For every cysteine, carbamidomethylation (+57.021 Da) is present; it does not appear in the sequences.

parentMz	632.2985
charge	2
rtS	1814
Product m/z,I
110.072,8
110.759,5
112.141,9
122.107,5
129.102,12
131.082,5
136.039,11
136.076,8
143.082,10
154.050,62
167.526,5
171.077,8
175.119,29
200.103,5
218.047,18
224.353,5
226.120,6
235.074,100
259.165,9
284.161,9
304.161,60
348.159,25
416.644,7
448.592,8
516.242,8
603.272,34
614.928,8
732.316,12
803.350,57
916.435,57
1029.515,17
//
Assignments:
175.119,y1
304.161,y2
516.242,y4
603.272,y5
732.316,y6
803.350,y7
916.435,y8
1029.515,y9
235.074,b2
348.159,b3
171.077,b2-64
284.161,b3-64
Suggested sequence: SM[Oxidation]ILAESPDER, 0.99
Modifications: oxidation on M2
Monoisotopic mass: 1262.5813 Da
Intensity explained: 67%
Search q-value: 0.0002
Protein: Pyruvate, phosphate dikinase (TPE_0041, S6A7R4)
Location: 566-576
Residues the ladder does not order: S1-M2, P8-D9

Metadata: Conditions of this sample: organism: Treponema pedis; material: cell pellet. The sample was digested using trypsin. MS used: Q Exactive.